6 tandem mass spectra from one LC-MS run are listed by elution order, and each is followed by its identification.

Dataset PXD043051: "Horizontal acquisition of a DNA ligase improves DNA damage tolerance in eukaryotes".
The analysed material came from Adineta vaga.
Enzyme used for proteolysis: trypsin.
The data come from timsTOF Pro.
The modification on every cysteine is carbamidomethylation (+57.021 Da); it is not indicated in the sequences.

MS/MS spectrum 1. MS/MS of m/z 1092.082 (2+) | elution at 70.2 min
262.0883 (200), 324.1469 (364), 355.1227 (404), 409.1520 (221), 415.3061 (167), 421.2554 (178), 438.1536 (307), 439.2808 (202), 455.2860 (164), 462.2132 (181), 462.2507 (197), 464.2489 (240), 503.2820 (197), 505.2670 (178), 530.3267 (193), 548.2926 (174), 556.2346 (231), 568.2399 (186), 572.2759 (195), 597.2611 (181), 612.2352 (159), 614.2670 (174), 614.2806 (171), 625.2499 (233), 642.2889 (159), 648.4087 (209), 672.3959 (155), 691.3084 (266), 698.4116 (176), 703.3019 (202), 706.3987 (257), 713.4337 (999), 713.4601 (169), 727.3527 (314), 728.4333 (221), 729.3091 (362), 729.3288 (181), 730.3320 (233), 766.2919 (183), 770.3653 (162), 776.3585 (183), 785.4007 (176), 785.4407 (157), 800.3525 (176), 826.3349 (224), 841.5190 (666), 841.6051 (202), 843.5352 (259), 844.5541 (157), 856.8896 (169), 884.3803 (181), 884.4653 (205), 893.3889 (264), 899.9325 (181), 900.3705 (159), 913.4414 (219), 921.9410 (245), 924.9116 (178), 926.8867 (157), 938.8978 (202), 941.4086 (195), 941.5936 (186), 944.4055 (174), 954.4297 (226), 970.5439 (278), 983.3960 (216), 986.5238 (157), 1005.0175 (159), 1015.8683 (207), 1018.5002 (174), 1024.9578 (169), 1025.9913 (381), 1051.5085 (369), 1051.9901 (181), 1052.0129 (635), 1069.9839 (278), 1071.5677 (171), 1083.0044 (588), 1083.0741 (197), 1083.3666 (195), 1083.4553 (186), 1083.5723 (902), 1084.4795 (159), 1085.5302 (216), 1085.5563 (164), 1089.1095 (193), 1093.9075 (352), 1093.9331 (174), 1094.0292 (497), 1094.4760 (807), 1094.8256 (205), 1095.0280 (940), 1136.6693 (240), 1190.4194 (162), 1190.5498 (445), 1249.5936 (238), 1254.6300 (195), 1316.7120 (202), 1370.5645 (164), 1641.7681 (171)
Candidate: EDQQIDNTWIVKPINLTR
P(correct): 90%
Other possibilities: none
Fragment matches: 355.1227 b3-H2O; 597.2611 b5-NH3; 614.2806 b5; 713.4337 y6; 727.3527 b12-NH3^2; 729.3091 b6; 785.4407 y13^2; 826.3349 b7-NH3; 841.5190 y7; 944.4055 b8; 1005.0175 b17^2; 1083.0741 prec-H2O^2; 1083.5723 prec-NH3^2

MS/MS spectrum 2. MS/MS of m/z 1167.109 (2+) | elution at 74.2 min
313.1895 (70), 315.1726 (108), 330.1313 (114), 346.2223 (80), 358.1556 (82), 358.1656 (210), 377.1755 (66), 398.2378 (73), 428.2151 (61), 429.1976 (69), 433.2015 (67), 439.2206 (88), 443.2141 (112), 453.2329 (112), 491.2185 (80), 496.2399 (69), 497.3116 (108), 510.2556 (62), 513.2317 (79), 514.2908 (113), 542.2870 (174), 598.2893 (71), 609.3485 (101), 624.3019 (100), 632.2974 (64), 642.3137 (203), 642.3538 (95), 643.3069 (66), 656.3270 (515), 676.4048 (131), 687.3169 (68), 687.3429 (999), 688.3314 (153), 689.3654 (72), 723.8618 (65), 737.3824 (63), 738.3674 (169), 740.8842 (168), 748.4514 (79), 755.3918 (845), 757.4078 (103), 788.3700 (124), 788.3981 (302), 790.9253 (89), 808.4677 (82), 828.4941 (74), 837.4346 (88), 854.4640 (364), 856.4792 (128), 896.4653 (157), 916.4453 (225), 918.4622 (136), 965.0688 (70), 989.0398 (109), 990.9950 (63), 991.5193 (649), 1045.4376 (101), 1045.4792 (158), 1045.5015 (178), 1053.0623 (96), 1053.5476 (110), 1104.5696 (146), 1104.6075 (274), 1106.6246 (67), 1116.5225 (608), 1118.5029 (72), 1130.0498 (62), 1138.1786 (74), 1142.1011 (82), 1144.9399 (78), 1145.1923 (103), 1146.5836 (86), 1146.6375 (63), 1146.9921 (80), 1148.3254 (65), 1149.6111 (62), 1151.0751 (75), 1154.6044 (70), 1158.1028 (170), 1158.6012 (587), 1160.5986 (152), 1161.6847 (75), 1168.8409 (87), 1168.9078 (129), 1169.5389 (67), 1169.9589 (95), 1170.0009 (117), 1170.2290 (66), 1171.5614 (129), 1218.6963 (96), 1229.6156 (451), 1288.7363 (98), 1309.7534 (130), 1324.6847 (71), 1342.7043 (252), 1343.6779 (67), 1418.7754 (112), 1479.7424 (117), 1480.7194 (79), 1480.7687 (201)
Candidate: VEEAINVVHLLAEKTPVNSDR
P(correct): 90%
Other possibilities: none
Fragment matches: 313.1895 int. NVV; 330.1313 int. EEA; 358.1656 b3; 377.1755 y3; 398.2378 int. AINV; 428.2151 int. EAIN; 429.1976 b4; 443.2141 int. EEAI; 491.2185 y4; 513.2317 int. PVNSD; 514.2908 a5; 542.2870 b5; 609.3485 b11^2; 656.3270 b6; 687.3429 y6; 737.3824 b7-H2O; 738.3674 b7-NH3; 755.3918 b7; 788.3981 y7; 837.4346 b8-NH3; 854.4640 b8; 991.5193 b9; 1053.0623 y19^2; 1104.6075 b10; 1158.1028 prec-H2O^2; 1158.6012 prec-NH3^2; 1288.7363 b12

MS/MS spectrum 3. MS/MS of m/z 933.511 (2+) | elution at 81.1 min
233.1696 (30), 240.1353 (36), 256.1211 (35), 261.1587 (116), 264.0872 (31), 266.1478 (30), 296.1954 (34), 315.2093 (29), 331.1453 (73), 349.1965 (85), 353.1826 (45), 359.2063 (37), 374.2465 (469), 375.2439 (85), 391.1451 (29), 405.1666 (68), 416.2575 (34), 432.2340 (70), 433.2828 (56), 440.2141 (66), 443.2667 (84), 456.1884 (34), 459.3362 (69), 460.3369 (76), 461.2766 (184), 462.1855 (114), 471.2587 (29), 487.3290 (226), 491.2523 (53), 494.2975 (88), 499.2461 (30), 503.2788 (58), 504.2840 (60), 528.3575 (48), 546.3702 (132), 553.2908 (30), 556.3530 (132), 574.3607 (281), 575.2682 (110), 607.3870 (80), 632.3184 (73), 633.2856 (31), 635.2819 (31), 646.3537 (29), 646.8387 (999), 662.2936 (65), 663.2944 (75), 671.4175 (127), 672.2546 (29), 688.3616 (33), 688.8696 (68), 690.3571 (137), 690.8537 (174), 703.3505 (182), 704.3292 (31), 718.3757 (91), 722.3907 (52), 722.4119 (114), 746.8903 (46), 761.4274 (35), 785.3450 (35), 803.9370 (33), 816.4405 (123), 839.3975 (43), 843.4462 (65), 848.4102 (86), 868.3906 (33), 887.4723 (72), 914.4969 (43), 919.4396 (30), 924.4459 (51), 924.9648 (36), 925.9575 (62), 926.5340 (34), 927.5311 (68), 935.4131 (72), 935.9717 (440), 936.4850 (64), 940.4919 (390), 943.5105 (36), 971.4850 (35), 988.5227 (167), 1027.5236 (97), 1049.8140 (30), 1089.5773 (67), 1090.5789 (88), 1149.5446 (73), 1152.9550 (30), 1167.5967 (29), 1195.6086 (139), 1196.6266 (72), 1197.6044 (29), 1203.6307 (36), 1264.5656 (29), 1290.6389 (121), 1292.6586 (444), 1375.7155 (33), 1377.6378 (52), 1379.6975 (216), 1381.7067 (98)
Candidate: LFLISPPASPPVGWEQK
P(correct): 99%
Other possibilities: none
Fragment matches: 261.1587 b2; 353.1826 int. SPPA; 374.2465 b3; 459.3362 a4; 461.2766 int. FLIS; 487.3290 b4; 546.3702 a5; 556.3530 b5-H2O; 574.3607 b5; 646.8387 y12^2; 671.4175 b6; 690.3571 y13^2; 690.8537 y13^2 M+1; 746.8903 y14^2; 843.4462 y7; 926.5340 b9; 940.4919 y8; 1027.5236 y9; 1195.6086 y11; 1292.6586 y12; 1379.6975 y13
Probably co-isolated: AVCMLSNTTAIAEAWAR [z=2] - 331.1453 b3; 432.2340 y3; 462.1855 b4; 575.2682 b5; 632.3184 y5; 703.3505 y6; 816.4405 y7; 887.4723 y8; 988.5227 y9; 1089.5773 y10; 1290.6389 y12

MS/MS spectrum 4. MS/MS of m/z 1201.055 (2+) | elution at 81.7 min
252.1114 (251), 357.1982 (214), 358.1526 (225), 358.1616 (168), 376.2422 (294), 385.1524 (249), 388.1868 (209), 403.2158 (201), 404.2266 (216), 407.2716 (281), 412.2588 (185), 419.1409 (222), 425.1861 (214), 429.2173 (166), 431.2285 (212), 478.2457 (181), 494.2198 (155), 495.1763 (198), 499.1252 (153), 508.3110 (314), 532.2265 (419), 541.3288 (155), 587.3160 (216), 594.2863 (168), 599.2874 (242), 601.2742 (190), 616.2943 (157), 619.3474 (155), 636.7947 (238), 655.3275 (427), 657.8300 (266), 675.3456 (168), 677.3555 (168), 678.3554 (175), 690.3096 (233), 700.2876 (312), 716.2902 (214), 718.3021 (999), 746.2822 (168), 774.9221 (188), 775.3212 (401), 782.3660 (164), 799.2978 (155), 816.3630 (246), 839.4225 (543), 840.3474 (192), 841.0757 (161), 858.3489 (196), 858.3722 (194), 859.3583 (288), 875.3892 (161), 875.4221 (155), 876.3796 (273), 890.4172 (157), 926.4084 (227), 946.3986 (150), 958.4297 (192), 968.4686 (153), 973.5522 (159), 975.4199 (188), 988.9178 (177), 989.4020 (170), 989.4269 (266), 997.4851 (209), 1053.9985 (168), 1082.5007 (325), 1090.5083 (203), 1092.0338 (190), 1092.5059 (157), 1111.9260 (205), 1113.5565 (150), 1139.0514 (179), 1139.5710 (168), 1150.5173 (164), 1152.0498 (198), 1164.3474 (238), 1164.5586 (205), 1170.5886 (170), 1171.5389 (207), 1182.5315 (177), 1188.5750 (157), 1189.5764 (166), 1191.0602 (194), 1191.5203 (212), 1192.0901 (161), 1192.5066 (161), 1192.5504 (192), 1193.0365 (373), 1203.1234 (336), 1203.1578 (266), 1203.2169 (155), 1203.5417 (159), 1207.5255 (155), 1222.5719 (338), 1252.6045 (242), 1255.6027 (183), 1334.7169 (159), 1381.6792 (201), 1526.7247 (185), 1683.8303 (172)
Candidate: ISSDEWGTCLGLDKDDMAFLK
P(correct): 90%
Other possibilities: none
Fragment matches: 407.2716 y3; 532.2265 b5; 690.3096 a6; 700.2876 b6-H2O; 718.3021 b6; 775.3212 b7; 858.3722 b8-H2O; 876.3796 b8; 988.9178 b18-H2O^2; 989.4020 b18-NH3^2; 989.4269 b18-H2O^2 M+1; 1082.5007 y9; 1092.5059 y19-NH3^2; 1192.5504 prec-NH3^2; 1252.6045 y11; 1683.8303 y15

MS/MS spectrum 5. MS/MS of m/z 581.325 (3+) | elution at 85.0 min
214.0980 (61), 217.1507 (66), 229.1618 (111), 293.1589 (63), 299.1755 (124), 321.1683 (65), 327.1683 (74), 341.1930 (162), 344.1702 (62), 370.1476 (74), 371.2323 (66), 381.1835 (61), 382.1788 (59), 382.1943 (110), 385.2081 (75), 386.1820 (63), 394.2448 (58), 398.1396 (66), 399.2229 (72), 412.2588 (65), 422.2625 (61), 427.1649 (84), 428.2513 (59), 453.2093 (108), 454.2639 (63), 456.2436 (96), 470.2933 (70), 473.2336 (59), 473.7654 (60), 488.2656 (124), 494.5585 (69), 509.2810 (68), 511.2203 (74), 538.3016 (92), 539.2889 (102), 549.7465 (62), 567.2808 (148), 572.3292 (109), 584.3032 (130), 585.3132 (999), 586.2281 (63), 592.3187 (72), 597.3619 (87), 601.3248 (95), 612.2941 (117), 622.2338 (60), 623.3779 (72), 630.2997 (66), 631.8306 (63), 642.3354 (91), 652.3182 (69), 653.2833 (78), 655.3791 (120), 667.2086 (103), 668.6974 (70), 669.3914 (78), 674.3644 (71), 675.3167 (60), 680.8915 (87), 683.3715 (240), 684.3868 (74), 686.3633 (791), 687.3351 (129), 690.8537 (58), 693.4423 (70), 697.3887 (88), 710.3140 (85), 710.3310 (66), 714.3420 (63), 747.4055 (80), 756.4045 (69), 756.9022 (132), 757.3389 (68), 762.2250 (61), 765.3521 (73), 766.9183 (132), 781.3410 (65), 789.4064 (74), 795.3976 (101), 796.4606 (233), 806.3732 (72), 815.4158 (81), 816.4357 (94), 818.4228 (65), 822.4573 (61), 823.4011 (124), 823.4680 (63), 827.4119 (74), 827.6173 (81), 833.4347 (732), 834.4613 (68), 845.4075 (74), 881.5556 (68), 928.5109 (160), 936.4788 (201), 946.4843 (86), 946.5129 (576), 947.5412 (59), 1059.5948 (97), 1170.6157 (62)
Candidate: VLGDLGQILFTPFHGK
P(correct): 99%
Other possibilities: none
Fragment matches: 293.1589 y5^2; 341.1930 y3; 385.2081 b4; 399.2229 int. LGDL; 412.2588 int. LGQI; 473.7654 y8^2; 488.2656 y4; 585.3132 y5; 655.3791 a7; 683.3715 b7; 686.3633 y6; 756.4045 y14-H2O^2; 756.9022 y14-NH3^2; 796.4606 b8; 815.4158 y7-H2O; 833.4347 y7; 928.5109 y8-H2O; 946.5129 y8; 1059.5948 y9; 1170.6157 y10-NH3

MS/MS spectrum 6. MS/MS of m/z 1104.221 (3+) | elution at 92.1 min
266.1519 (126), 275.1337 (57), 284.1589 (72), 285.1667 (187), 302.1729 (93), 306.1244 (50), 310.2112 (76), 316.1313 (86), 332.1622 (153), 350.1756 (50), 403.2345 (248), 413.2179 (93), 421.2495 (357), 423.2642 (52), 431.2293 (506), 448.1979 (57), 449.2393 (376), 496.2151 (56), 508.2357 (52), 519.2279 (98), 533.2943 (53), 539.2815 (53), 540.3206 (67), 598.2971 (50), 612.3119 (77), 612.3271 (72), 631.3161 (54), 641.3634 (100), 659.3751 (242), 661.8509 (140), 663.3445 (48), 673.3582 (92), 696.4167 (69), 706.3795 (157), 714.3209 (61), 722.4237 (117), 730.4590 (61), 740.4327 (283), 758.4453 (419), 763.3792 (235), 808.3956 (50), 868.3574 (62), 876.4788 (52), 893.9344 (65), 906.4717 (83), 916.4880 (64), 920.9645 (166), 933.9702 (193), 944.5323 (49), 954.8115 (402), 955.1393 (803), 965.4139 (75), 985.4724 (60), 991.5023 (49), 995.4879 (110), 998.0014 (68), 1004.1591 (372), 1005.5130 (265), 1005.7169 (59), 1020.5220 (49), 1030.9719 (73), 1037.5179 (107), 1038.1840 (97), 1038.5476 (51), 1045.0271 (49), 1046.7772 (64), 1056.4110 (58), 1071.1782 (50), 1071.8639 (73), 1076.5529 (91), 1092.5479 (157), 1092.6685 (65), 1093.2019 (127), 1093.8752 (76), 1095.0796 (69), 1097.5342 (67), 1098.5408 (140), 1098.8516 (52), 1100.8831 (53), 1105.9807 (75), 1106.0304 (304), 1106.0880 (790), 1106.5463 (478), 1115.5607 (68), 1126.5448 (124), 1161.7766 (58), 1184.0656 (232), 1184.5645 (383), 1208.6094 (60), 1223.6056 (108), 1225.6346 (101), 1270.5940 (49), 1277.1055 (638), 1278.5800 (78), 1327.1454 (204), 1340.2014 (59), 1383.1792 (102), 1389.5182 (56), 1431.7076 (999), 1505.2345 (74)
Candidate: VTTFPIVWDEQQSTDQLVFAELTEEEKK
P(correct): 99%
Other possibilities: none
Fragment matches: 284.1589 b3-H2O; 302.1729 b3; 310.2112 int. PIV; 431.2293 b4-H2O; 449.2393 b4; 533.2943 y4; 612.3119 y10^2; 641.3634 b6-H2O; 659.3751 b6; 661.8509 y11^2; 740.4327 b7-H2O; 758.4453 b7; 763.3792 y6; 876.4788 y7; 933.9702 y16^2; 944.5323 b8; 998.0014 y17^2; 1005.5130 y8; 1037.5179 y26^3; 1076.5529 y9; 1098.5408 prec-NH3^3; 1126.5448 y19^2; 1184.0656 y20^2; 1184.5645 y20^2 M+1; 1223.6056 y10; 1277.1055 y21^2; 1383.1792 y23^2; 1431.7076 y24^2; 1505.2345 y25^2